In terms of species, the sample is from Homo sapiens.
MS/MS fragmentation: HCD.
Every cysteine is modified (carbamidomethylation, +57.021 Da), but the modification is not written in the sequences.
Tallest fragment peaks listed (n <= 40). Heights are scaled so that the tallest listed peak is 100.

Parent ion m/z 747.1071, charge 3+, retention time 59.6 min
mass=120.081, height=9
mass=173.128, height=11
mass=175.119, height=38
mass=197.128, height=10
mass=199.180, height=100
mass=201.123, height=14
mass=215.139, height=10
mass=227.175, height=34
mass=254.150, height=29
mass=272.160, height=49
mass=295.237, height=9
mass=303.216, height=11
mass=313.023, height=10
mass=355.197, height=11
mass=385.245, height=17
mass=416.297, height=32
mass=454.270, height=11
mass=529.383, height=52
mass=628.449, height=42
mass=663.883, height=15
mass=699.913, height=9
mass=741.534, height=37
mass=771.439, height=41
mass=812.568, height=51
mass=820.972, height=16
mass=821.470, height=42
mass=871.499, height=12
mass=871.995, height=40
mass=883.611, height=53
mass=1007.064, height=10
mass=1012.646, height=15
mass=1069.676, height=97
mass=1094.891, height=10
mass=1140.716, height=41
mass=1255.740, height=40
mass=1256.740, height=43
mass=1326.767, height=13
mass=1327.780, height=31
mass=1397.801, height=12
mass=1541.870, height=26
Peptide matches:
#1 ILTGLTVGSAADAGEAALVLLKR	very high, 99%
PTMs: none
Formula: C99H175N27O31
Calculated mass: 2238.2947 Da
Error: +2.1 ppm
Explained intensity: 84%
Bonds covered: 19 of 22
Source protein: Ribokinase (RBKS, Q9H477)
Measured neutral mass: 2238.299 Da
Order not shown by the fragments: T3-G4, G8-S9
Peak annotations:
internal TV-CO 173.128
y(1) 175.119
internal LT-H2O 197.128
a(2) 199.180
internal TV 201.123
internal LT 215.139
b(2) 227.175
internal LTG-H2O 254.150
internal LTG 272.160
y(2) 303.216
b(4) 385.245
y(3) 416.297
y(4) 529.383
y(5) 628.449
y(13) 2+ 663.883
y(6) 741.534
y(16) 2+ 771.439
y(7) 812.568
y(17) 2+ 820.972
y(18) 2+ 871.499
y(8) 883.611
y(21) 2+ 1007.064
y(9) 1012.646
y(10) 1069.676
y(11) 1140.716
y(12) 1255.740
y(12) 13C 1256.740
y(13) 1326.767
y(14) 1397.801
y(16) 1541.870